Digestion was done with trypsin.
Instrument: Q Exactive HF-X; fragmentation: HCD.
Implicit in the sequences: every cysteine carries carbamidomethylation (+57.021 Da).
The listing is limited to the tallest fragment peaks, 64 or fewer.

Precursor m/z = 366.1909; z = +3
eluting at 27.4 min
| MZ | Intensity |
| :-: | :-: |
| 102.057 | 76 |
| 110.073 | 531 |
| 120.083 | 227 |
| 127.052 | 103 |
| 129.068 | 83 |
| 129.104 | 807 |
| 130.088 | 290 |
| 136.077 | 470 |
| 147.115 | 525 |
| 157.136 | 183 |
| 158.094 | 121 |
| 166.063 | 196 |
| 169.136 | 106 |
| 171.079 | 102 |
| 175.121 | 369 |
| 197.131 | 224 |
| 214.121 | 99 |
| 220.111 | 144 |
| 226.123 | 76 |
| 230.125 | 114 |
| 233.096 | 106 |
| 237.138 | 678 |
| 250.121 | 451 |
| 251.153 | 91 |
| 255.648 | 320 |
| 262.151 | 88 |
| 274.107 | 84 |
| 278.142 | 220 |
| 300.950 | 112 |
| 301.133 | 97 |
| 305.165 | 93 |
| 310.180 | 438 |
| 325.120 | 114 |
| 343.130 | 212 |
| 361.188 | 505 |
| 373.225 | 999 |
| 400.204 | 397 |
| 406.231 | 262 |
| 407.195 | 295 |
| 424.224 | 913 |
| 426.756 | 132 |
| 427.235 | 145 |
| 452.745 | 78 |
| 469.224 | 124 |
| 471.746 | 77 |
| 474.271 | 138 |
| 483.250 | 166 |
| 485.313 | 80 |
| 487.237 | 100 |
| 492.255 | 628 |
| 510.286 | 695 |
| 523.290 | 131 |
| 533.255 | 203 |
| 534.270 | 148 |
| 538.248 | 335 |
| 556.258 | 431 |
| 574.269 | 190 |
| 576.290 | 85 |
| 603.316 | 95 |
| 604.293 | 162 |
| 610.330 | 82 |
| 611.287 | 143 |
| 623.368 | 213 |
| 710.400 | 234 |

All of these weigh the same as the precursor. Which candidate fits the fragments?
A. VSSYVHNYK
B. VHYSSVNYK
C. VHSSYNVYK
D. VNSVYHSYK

VHYSSVNYK, candidate B. Matched b and y ions stand at 3 for A, 10 for B, 6 for C and 4 for D.

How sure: 99%
Fragment annotation:
147.115  y1+
310.180  y2+
424.224  y3+
523.290  y4+
262.151  y4++
610.330  y5+
237.138  b2+
400.204  b3+
487.237  b4+
574.269  b5+
129.104  y1-H2O+
130.088  y1-NH3+
407.195  y3-NH3+
469.224  b4-H2O+
556.258  b5-H2O+
110.073  imm H
136.077  imm Y